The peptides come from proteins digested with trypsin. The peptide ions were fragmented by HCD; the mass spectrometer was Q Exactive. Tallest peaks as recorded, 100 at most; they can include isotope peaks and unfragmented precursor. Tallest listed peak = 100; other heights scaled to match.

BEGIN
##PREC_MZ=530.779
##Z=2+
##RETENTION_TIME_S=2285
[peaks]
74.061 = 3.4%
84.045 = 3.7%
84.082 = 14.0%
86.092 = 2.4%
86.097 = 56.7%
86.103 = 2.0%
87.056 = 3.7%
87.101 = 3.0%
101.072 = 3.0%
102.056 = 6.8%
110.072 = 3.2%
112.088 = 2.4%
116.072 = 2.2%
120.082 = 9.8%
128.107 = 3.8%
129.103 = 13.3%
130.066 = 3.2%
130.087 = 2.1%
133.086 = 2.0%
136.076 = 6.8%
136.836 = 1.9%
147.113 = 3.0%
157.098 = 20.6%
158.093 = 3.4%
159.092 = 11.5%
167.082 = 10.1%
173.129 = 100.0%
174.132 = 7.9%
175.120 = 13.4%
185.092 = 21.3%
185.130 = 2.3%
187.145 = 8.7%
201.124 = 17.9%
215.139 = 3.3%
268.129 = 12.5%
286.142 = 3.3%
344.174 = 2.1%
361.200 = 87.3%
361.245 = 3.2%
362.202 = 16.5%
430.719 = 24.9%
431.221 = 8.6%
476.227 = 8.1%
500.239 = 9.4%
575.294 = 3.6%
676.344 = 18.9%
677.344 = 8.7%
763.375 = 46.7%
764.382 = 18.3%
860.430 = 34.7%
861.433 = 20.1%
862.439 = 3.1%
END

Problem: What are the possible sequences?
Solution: SIPSTVDWR (near certain, 99%)

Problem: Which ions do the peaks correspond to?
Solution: a2 (173.129), y2 (361.200), imm(L/I) (86.097), y6 (763.375), y7 (860.430), y7^2+ (430.719), int(PS) (185.092), int(PS-CO) (157.098), y7 M+1 (861.433), y5 (676.344), y6 M+1 (764.382), b2 (201.124), y2 M+1 (362.202), y1 (175.120), int(PST-H2O) (268.129), imm(W) (159.092), int(PS-H2O) (167.082), int(PSTVD) (500.239), y5 M+1 (677.344), y7^2+ M+1 (431.221), y3 (476.227), a2 M+1 (174.132), y4 (575.294), y1-NH3 (158.093), imm(T) (74.061), int(PST) (286.142), y7 M+2 (862.439), imm(L/I) M+1 (87.101), imm(R-NH3) (112.088), y2-NH3 (344.174)

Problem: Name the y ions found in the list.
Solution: y1, y2, y3, y4, y5, y6 and y7.

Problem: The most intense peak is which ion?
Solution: m/z 173.129 = a2; the first 2 residues (SI), charge 1+, minus CO.